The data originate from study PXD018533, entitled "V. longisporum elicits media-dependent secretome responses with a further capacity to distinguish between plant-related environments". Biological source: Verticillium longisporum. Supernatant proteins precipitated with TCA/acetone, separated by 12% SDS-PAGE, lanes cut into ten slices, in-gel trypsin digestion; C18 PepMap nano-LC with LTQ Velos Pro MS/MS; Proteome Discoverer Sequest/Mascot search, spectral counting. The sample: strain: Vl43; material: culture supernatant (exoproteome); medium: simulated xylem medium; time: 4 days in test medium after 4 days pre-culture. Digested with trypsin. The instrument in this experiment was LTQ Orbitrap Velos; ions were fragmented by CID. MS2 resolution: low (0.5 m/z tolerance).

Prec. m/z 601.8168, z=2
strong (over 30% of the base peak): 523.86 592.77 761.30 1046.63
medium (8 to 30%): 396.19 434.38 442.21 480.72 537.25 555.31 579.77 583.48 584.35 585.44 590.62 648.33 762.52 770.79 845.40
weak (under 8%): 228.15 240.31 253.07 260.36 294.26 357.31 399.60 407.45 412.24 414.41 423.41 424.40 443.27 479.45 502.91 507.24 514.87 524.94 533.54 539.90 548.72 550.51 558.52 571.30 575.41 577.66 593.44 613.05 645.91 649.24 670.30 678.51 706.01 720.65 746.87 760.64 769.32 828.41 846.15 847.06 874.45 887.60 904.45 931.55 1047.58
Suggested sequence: GVDGLLDVTEGK
Assignment confidence: 0.99
Modifications: none | Monoisotopic mass: 1201.6190 Da | Mass error: +0.0 ppm | Explained intensity: 54% | Cleavages seen: 7 of 11 | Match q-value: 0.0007 | Precursor neutral mass: 1201.619 Da
Assignments:
523.86 y10^2
761.30 y7
1046.63 y10
592.77 p-H2O^2
648.33 y6
442.21 b5
555.31 b6
434.38 y4
537.25 b6-H2O
1047.58 y10 isotope
769.32 b8
874.45 y8
649.24 y6 isotope
443.27 b5 isotope
670.30 b7
931.55 y9